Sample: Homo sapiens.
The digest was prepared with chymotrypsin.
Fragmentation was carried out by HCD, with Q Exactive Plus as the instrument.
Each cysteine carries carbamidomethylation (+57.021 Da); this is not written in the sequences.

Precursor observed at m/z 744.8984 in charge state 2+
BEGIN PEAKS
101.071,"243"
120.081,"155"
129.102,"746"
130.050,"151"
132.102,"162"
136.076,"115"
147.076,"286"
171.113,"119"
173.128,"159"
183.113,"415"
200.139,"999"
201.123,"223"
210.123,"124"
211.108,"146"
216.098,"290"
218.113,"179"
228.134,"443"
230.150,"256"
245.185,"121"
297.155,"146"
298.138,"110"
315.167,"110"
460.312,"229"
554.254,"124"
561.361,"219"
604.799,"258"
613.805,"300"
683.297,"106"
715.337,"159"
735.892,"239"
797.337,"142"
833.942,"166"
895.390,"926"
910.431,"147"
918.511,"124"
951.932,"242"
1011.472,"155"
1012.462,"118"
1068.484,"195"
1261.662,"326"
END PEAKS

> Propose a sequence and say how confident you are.
1. QVSQQEDITKSLL, probability 99%

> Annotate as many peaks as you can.
132.102 is y1 | 245.185 is y2 | 460.312 is y4 | 561.361 is y5 | 918.511 is y8 | 1261.662 is y11 | 228.134 is b2 | 315.167 is b3 | 210.123 is b2-H2O | 211.108 is b2-NH3 | 297.155 is b3-H2O | 298.138 is b3-NH3 | 554.254 is b5-NH3 | 683.297 is b6-NH3 | 797.337 is b7-H2O | 910.431 is b8-H2O | 1011.472 is b9-H2O | 1012.462 is b9-NH3 | 613.805 is b11-H2O^2+ | 101.071 is a1 | 200.139 is a2 | 735.892 is p-H2O^2+ | 173.128 is int. SL-CO | 183.113 is int. SL-H2O | 201.123 is int. SL | 216.098 is int. SQ | 230.150 is int. TK

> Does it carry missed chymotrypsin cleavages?
Cleavage was missed after L12, for a total of 1.

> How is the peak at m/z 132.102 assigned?
The ion y1 gives the peak at m/z 132.102; it corresponds to the last residue (L), charge 1+.

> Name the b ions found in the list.
b2 and b3.